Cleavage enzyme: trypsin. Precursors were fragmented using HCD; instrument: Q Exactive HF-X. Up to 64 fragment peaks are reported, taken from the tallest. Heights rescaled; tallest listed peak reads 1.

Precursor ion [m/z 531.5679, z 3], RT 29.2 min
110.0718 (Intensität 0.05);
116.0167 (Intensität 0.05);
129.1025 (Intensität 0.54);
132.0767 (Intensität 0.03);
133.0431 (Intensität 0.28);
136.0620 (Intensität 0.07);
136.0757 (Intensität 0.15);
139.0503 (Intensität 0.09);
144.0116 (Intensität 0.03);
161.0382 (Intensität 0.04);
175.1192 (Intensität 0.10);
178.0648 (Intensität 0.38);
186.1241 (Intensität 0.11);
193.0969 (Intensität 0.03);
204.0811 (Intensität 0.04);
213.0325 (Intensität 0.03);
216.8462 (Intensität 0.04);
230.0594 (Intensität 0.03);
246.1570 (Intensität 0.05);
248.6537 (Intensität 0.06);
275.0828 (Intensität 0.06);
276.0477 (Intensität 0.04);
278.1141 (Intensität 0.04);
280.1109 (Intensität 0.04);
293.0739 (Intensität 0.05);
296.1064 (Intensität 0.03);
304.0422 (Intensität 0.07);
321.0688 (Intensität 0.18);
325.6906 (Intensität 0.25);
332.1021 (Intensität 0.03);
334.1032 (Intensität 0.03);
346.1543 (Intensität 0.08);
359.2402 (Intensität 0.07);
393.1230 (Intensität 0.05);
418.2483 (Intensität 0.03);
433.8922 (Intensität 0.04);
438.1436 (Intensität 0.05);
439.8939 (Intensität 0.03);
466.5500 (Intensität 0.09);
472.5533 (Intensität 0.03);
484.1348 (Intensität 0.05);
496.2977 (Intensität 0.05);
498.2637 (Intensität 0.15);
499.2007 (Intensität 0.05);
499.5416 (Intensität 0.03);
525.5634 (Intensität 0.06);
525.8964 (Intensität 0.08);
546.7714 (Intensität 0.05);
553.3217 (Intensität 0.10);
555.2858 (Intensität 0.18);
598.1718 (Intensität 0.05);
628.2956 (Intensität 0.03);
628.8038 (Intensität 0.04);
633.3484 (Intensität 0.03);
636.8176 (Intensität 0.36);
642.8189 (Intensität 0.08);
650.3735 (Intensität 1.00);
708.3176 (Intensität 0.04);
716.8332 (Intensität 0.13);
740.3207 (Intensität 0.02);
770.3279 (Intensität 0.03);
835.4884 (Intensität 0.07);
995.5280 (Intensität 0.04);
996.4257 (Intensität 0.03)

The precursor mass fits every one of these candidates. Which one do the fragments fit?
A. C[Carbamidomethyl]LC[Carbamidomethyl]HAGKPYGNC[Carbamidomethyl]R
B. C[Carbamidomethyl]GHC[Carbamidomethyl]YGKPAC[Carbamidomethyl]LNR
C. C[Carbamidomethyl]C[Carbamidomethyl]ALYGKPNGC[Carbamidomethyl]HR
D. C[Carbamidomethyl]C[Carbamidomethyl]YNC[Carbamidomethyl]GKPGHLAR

It's D: C[Carbamidomethyl]C[Carbamidomethyl]YNC[Carbamidomethyl]GKPGHLAR.

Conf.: 0.99
Peaks accounted for:
110.07  Imm-H
133.04  a1
136.08  Imm-Y
175.12  y1
186.12  int. GK
246.16  y2
248.65  y4(2+)
275.08  int. NC[Carbamidomethyl]
278.11  int. YN
293.07  a2
321.07  b2
325.69  y6(2+)
332.10  int. NC[Carbamidomethyl]G
346.15  int. C[Carbamidomethyl]GK
359.24  y3
418.25  y8(2+)
438.14  int. C[Carbamidomethyl]YN
484.13  b3
496.30  y4
498.26  y9(2+)
525.56  prec-H2O(3+)
525.90  prec-NH3(3+)
546.77  y10-NH3(2+)
553.32  y5
555.29  y10(2+)
598.17  b4
633.35  y6-NH3
636.82  y11(2+)
650.37  y6
708.32  y12-NH3(2+)
716.83  y12(2+)
835.49  y8
995.53  y9